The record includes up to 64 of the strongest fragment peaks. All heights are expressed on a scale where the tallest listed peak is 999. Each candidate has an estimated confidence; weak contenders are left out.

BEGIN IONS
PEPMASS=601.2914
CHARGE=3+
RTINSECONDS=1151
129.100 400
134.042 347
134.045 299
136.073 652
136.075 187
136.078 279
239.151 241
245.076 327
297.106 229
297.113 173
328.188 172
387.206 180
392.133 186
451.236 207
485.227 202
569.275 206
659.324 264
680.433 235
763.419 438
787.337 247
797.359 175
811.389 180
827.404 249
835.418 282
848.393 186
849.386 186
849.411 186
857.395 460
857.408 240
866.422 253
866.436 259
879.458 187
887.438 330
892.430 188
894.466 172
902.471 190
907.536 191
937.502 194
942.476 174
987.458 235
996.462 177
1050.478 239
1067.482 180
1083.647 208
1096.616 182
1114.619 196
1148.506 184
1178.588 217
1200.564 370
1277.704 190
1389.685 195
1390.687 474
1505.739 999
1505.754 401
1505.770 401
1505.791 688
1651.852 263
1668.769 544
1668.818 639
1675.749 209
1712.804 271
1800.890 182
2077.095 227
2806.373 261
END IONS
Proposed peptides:
#1 DEFKVETSNKVLDYD (prob. 99%)
Mods: none
Formula: C79H120N18O30
Mass error: +5.9 ppm
Explained intensity: 25%
Protein match: Disintegrin and metalloproteinase domain-containing protein 10 (ADAM10, O14672)
Species: Homo sapiens
Marked peaks: 134.05: y1 | 297.11: y2 | 866.42: y7 | 245.08: b2 | 392.13: b3 | 849.41: b7 | 1050.48: b9 | 1178.59: b10 | 1390.69: b12 | 1505.75: b13 | 1668.82: b14 | 848.39: y7-H2O | 835.42: y14-NH3^2 | 328.19: internal-VLD | 136.08: Y immonium | 849.39: y7-H2O M+1

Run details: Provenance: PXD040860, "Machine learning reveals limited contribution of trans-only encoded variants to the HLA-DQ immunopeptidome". This one is from Homo sapiens. Recorded for this sample: run type: fraction series; strain: IHW09031; material: HLA-homozygous B lymphoblastoid cells; medium: RPMI with 15% fetal bovine serum and sodium pyruvate; extract: HLA-DQ-bound peptides (SPVL3 antibody affinity eluate); fraction: RP-HPLC fraction 20. No digest: the peptides were measured without adding a protease. The peptides were measured on TripleTOF 5600.